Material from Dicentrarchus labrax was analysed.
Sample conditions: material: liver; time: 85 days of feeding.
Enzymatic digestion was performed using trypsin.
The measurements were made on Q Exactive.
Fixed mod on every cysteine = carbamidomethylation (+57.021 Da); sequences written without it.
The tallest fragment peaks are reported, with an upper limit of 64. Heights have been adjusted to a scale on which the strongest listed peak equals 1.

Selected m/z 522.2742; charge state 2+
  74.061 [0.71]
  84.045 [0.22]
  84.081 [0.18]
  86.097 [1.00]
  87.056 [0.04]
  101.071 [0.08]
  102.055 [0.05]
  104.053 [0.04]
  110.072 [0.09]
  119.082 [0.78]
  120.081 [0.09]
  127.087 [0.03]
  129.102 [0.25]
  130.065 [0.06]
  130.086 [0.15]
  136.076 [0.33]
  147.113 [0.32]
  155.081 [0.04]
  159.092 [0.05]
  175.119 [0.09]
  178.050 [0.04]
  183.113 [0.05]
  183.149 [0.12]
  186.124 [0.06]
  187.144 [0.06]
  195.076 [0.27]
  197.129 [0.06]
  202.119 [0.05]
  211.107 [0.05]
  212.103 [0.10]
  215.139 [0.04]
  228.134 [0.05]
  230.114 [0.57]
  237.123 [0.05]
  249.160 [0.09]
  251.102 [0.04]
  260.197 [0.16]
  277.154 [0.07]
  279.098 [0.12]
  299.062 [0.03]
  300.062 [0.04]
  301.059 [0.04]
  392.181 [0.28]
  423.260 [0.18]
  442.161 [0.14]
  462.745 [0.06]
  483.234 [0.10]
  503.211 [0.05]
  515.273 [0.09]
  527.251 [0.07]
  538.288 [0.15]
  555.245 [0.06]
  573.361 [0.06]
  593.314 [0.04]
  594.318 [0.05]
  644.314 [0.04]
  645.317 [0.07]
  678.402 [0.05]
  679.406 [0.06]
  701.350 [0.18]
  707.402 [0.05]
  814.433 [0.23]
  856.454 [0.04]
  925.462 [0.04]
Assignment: TQLYDYLK (confidence 99%)
Mods: none | Molecular formula: C49H74N10O15 | Calculated monoisotopic mass: 1042.5335 Da | Error: +0.3 ppm | Cleavages seen: 6 of 7 | Source protein: Nucleolar protein 58 (nop58, A0A8C4H7H3) | Protein positions: 270-277 | Precursor neutral mass: 1042.534 Da
Explained peaks: 147.113 y1; 260.197 y2; 423.260 y3; 538.288 y4; 701.350 y5; 814.433 y6; 230.114 b2; 129.102 y1-H2O; 130.086 y1-NH3; 925.462 y7-NH3; 462.745 y7-H2O++; 212.103 b2-H2O; 74.061 a1; 202.119 a2; 249.160 int. LY-CO; 251.102 int. YD-CO; 277.154 int. LY; 279.098 int. YD; 392.181 int. LYD; 442.161 int. YDY; 555.245 int. LYDY; 84.045 Imm-Q-NH3; 84.081 Imm-K-NH3; 86.097 Imm-L/I; 101.071 Imm-Q; 136.076 Imm-Y